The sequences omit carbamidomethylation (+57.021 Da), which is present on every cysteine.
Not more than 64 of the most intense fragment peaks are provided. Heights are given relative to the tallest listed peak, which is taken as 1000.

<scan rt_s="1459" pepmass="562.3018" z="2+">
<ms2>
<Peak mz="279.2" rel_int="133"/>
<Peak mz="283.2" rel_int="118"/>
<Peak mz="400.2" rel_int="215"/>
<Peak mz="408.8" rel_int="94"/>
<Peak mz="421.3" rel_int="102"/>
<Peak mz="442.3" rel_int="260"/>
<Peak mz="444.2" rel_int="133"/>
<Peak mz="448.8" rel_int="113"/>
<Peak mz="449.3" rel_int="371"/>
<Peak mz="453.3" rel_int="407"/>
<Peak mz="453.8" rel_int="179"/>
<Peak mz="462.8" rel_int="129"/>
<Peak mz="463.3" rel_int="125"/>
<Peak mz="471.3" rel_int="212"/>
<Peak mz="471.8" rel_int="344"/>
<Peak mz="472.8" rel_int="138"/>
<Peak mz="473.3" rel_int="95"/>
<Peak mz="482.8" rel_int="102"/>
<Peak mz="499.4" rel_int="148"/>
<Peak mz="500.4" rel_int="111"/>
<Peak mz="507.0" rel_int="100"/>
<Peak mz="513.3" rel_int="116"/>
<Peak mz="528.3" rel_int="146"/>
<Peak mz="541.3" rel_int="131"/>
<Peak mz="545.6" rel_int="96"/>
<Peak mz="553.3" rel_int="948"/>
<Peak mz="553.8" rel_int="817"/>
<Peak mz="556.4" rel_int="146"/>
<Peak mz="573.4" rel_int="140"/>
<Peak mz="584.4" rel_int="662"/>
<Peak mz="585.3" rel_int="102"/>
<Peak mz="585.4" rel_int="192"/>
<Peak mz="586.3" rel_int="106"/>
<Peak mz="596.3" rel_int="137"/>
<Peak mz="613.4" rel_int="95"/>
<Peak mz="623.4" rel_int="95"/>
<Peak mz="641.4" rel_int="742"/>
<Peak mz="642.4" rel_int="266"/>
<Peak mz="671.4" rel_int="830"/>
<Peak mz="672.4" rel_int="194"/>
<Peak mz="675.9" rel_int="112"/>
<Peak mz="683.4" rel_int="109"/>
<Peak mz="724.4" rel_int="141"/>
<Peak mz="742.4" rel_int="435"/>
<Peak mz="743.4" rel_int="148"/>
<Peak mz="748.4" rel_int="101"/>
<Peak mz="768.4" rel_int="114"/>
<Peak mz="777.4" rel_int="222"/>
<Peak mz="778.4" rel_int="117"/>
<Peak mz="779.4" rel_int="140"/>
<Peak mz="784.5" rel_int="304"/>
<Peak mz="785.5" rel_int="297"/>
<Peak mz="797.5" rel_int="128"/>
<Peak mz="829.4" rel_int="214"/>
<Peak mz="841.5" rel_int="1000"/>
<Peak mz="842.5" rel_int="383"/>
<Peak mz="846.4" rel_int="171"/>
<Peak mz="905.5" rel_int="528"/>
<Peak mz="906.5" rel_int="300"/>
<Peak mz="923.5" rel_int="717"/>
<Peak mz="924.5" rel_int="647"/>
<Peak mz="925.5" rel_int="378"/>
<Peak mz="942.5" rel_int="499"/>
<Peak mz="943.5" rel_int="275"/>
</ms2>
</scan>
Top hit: TVKLGGDLGTY [99%]
Chemical formula: C50H82N12O17; Share of listed intensity explained: 40%; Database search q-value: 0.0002; From protein: Frataxin, mitochondrial (FXN, Q16595); Residues: 133-143; Taxon: Homo sapiens; Precursor neutral mass: 1122.589 Da; Residues whose order the peaks leave open: T1-V2, K3-L4
Identified fragments:
  841.5 b9+
  553.3 precursor-H2O++
  671.4 b7+
  923.5 y9+
  942.5 b10+
  453.3 y4+
  842.5 b9+ M+1
  471.8 b10++
  784.5 b8+
  943.5 b10+ M+1
  442.3 b4+
  777.4 y8-H2O+
  672.4 b7+ M+1
  499.4 b5+
  556.4 b6+
  283.2 y2+
  778.4 y8-H2O+ M+1

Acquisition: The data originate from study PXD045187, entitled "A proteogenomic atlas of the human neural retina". Sample species: Homo sapiens. Sample details: material: neural retina; clinical group: healthy (no visual impairment). Proteins were cut into peptides with chymotrypsin. Source instrument: timsTOF Pro 2. Fragment masses are of low resolution, good to about 0.5 m/z.